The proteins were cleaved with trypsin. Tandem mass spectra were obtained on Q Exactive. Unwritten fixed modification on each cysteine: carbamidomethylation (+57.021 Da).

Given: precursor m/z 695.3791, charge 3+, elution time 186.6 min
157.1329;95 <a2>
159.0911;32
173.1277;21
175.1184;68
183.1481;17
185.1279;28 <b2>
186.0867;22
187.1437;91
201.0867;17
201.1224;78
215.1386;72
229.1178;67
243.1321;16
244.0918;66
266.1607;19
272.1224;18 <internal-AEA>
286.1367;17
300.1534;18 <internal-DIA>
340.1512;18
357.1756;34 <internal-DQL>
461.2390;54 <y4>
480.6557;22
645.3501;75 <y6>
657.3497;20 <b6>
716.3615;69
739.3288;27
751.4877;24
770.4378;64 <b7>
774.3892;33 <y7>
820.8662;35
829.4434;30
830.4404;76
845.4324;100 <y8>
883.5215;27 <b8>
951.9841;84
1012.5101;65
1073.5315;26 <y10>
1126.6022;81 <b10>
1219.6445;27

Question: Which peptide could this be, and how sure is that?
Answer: ALTKDQLIQDIAEAIDAQK, probability 99%

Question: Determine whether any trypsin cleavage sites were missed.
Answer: 1 left uncut: after K4.

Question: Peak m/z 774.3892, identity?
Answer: m/z 774.3892 is identified as y7, representing the last 7 residues (EAIDAQK), charge 1+.

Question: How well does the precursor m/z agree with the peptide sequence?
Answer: The m/z should be 695.3793 in theory, so the error is -0.3 ppm.